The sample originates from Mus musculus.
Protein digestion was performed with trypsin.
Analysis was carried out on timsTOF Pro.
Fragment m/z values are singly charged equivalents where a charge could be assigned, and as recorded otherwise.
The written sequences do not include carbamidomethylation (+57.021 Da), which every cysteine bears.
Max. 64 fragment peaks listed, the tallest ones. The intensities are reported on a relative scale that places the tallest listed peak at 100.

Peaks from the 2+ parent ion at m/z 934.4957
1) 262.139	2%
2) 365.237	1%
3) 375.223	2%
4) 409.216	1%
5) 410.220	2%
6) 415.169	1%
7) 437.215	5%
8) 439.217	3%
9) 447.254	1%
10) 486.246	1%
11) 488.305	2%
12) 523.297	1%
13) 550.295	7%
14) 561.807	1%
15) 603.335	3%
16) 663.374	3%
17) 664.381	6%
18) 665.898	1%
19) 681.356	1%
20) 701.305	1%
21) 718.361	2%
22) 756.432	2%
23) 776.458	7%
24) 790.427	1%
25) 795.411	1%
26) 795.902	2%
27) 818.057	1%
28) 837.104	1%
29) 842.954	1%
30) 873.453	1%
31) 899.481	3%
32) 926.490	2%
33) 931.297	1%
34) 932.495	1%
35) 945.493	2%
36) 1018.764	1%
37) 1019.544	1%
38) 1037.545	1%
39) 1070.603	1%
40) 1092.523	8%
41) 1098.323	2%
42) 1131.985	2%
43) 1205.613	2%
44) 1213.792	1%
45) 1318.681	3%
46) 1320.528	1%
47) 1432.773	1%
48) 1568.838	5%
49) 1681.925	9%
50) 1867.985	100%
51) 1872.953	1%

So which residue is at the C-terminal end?
That is lysine (K).

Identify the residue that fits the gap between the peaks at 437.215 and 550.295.
Measured gap 113.080 versus residue mass 113.084: a match to leucine or isoleucine (L/I).

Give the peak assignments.
262.14 → y2
375.22 → y3
488.31 → y4
603.34 → y5
718.36 → y6
932.50 → y8
1092.52 → y9
1205.61 → y10
1318.68 → y11
1568.84 → y13
1681.93 → y14
437.22 → b4
550.30 → b5
663.37 → b6
776.46 → b7
1037.55 → b9
1019.54 → b9-H2O
409.22 → a4
1867.99 → prec

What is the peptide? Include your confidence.
ADIHLLICTIDDLIDK
Probability: 0.99